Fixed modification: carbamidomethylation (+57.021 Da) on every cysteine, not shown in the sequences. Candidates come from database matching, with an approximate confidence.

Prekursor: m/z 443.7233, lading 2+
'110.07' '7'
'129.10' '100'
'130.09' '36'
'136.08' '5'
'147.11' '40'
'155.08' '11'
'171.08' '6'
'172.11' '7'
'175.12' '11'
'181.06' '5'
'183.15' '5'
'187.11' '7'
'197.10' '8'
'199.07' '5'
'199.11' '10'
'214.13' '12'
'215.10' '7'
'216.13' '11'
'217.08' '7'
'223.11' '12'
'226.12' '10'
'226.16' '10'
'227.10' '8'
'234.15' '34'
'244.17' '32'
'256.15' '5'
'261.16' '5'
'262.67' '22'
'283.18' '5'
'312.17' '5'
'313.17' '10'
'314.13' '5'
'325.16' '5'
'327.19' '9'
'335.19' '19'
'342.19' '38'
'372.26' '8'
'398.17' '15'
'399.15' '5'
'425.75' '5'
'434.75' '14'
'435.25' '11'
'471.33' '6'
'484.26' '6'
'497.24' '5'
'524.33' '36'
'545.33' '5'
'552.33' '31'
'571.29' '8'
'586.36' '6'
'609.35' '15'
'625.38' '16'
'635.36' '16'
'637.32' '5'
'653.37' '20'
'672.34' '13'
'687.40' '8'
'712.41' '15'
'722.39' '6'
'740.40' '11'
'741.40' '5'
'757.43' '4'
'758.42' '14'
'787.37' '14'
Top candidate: VDTSATHR (90%)
Elemental formula: C35H59N13O14
Monoisotopic mass: 885.4304 Da
Intensity explained: 8%
Neutral mass: 885.432 Da
Residues the ladder does not order: A5-H7
Assigned peaks:
110.07	imm H
175.12	y1
187.11	a2
215.10	b2
484.26	y4
571.29	y5
672.34	y6
787.37	y7

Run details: The sample material stems from Homo sapiens. Sample details: strain: HEK293T; material: cells; genotype: overexpression of Flag-tagged Amuc_2172; treatment: bait: Flag-Amuc_2172; extract: anti-Flag immunoprecipitation. Digestion: trypsin. Fragmentation was carried out by HCD, with Orbitrap Fusion Lumos as the instrument.